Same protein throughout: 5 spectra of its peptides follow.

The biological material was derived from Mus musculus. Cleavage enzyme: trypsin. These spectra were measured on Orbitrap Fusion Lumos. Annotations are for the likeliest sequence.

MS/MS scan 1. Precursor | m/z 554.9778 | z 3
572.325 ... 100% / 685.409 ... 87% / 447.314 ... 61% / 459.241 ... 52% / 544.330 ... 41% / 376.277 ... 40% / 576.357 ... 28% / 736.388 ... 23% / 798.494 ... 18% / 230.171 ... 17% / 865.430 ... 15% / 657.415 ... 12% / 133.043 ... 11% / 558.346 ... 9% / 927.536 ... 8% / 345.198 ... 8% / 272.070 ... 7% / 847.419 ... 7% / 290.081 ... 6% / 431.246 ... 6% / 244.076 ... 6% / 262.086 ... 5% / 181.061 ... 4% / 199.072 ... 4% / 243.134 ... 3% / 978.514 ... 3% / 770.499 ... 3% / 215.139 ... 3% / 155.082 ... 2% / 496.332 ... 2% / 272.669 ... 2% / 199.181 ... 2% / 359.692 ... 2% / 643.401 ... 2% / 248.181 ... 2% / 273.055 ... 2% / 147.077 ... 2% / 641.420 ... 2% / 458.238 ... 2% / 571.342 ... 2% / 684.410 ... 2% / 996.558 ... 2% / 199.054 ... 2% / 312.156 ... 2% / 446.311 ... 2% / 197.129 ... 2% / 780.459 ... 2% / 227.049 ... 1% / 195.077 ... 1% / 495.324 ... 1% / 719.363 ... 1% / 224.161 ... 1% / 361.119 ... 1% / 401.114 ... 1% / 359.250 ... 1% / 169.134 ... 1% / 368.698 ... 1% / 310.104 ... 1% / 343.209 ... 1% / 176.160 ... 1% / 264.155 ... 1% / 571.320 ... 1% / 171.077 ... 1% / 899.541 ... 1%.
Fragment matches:
immonium C(cam) 133.04
internal IE-CO 215.14
y2++ 224.16
intact tag 230.17
internal IE 243.13
internal EC(+57.02)-CO 262.09
internal EC(+57.02)-H2O 272.07
internal EC(+57.02) 290.08
b1 345.20
y1-NH3 359.25
y4-H2O++ 359.69
internal C(+57.02)EA 361.12
y4++ 368.70
y1 376.28
a2 431.25
y2 447.31
b2 459.24
a3 544.33
y3-H2O 558.35
b3 572.33
y3 576.36
a4 657.42
b4 685.41
y4-NH3 719.36
y4 736.39
a5 770.50
b5 798.49
y5-H2O 847.42
y5 865.43
a6 899.54
b6 927.54
y6 978.51
Possible sequences:
1. (+229.16)-DNILIEC(+57.02)EAK(+229.16)	high

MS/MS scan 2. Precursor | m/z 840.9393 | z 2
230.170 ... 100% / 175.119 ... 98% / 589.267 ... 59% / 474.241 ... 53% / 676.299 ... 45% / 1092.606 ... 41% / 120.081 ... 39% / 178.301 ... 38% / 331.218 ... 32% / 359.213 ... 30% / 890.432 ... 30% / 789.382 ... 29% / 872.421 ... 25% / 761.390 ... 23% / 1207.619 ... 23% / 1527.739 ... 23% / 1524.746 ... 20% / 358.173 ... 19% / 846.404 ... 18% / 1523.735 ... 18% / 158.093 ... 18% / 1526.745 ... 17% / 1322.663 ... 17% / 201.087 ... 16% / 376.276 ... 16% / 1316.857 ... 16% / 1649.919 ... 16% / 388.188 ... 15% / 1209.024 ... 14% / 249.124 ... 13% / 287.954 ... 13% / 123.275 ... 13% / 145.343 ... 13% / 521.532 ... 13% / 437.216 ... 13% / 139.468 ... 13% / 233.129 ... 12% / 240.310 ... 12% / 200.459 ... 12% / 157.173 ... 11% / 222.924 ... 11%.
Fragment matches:
immonium F 120.08
y1-NH3 158.09
y1 175.12
internal AE 201.09
intact tag 230.17
a1 331.22
y3-NH3 358.17
b1 359.21
b2 474.24
b3 589.27
b4 676.30
a5 761.39
b5 789.38
b6-H2O 872.42
b6 890.43
y10 1092.61
y12 1322.66
Possible sequences:
1. (+229.16)-EDDSLTIFGVAER	high

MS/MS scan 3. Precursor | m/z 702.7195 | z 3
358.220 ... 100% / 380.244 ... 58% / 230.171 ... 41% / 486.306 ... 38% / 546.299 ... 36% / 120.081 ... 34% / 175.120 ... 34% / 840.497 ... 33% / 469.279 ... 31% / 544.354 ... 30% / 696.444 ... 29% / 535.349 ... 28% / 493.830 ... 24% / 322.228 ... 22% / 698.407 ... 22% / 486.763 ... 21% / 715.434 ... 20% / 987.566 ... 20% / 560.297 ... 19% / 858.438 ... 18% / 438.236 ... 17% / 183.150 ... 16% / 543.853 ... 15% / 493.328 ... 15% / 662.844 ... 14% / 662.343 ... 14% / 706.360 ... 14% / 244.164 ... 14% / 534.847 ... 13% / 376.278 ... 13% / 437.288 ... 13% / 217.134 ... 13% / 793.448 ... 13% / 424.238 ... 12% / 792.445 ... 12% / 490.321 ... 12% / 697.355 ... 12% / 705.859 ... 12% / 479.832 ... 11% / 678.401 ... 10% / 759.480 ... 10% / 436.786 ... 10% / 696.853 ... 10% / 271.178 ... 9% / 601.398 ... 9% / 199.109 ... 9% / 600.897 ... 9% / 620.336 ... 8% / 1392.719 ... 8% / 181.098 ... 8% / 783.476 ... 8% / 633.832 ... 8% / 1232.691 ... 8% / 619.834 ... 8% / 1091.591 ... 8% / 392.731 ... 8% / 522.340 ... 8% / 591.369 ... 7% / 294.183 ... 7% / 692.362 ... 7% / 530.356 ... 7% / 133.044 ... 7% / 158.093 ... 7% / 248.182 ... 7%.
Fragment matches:
immonium F 120.08
immonium C(cam) 133.04
y1-NH3 158.09
y1 175.12
internal PT-H2O 181.10
internal PT 199.11
intact tag 230.17
b2++ 244.16
y2-NH3 271.18
b4++ 358.22
b5++ 438.24
y4-NH3 469.28
y4 486.31
b6++ 486.76
b7++ 560.30
b8++ 633.83
b9++ 662.34
b9++ iso1 662.84
y6 696.44
b10-H2O++ 696.85
b10-H2O++ iso1 697.36
b4-NH3 698.41
b10++ 705.86
b10++ iso1 706.36
b4 715.43
y7 783.48
y8 840.50
b5-NH3 858.44
y9 987.57
Possible sequences:
1. (+229.16)-TRLDC(+57.02)PFFGSPIPTLR	high
Likely interfering peptide: (+229.16)-K(+229.16)GDILTLLNSTNK(+229.16), charge 3, m/z 702.10; its peaks: y1 376.28, y2 490.32, y3 591.37, y4 678.40, b3 759.48, y5 792.45

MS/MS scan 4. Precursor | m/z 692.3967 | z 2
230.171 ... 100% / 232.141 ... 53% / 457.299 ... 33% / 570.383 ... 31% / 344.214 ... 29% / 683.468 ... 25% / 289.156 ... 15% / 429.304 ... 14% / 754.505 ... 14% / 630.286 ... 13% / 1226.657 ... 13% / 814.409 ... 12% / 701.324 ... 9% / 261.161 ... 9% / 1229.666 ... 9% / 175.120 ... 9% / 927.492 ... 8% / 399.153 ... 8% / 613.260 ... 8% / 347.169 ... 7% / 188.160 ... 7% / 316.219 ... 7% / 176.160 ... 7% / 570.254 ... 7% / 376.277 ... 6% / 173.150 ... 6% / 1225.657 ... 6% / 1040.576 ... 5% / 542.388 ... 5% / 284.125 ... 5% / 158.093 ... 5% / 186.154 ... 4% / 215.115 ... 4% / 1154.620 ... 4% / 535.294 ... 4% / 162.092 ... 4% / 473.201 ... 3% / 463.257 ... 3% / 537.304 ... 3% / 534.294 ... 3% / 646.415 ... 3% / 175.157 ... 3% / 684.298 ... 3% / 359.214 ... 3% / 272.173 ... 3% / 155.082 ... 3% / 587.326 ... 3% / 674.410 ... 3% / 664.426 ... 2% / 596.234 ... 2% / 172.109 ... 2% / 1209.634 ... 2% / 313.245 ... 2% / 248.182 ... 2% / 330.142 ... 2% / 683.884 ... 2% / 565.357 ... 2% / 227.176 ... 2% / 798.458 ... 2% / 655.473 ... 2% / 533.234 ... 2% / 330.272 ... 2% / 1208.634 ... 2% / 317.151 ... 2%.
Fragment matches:
internal PG 155.08
y1-NH3 158.09
y1 175.12
y2-NH3 215.12
internal LI 227.18
intact tag 230.17
y2 232.14
internal PGE 284.13
a1 316.22
y3-NH3 330.14
b1 344.21
y3 347.17
internal PGED 399.15
a2 429.30
b2 457.30
y5 533.23
a3 542.39
b3 570.38
y6-NH3 613.26
y6 630.29
a4 655.47
b4 683.47
prec-NH3++ 683.88
y7-NH3 684.30
y7 701.32
b5 754.51
y8 814.41
y9 927.49
y10 1040.58
Possible sequences:
1. (+229.16)-NLILAPGEDGR	high

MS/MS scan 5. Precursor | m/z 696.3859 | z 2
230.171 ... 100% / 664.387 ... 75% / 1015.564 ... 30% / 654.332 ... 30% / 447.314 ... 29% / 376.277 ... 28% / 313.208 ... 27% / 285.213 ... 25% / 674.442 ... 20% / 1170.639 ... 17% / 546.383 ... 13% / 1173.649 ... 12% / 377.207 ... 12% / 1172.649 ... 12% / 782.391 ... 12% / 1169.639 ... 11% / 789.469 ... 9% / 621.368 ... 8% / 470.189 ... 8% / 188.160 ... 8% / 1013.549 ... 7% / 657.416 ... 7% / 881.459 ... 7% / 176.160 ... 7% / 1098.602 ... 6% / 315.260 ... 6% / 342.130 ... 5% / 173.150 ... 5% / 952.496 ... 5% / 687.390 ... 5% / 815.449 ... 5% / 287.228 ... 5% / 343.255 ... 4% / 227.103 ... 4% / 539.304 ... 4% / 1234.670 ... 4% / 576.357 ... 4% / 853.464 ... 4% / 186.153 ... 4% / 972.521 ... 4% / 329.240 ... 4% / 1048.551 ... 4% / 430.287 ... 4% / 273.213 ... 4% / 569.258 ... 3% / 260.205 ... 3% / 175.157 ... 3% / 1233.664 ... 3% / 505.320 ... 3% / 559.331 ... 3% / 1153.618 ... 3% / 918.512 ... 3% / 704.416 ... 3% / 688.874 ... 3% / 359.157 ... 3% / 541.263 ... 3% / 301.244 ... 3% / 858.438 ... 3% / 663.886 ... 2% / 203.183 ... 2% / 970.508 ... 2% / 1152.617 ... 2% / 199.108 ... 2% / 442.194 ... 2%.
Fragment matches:
intact tag 230.17
internal PED 342.13
y1 376.28
b1 377.21
y2-NH3 430.29
y2 447.31
internal PEDQ 470.19
b3-CH4SO 539.30
y3 546.38
internal PEDQV 569.26
b4-CH4SO 654.33
y4-NH3 657.42
prec-CH4SO++ 664.39
y4 674.44
b5-CH4SO 782.39
y5 789.47
b6-CH4SO 881.46
y6 918.51
b7-CH4SO 952.50
y7 1015.56
Possible sequences:
1. (+229.16)-M(+15.99)PEDQVAK(+229.16)	high
Likely interfering peptide: (+229.16)-ISEQQAEK(+229.16), charge 2, m/z 695.90; its peaks: y2 505.32, b3 559.33, y3 576.36, b4 687.39, y4 704.42, b5 815.45, y7 1048.55

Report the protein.
Neurofascin (Nfasc, Q810U3).

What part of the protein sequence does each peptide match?
DNILIECEAK (57-66), NLILAPGEDGR (345-355), TRLDCPFFGSPIPTLR (448-463), MPEDQVAK (527-534), EDDSLTIFGVAER (573-585).

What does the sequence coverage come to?
Coverage 5% (58/1240 residues).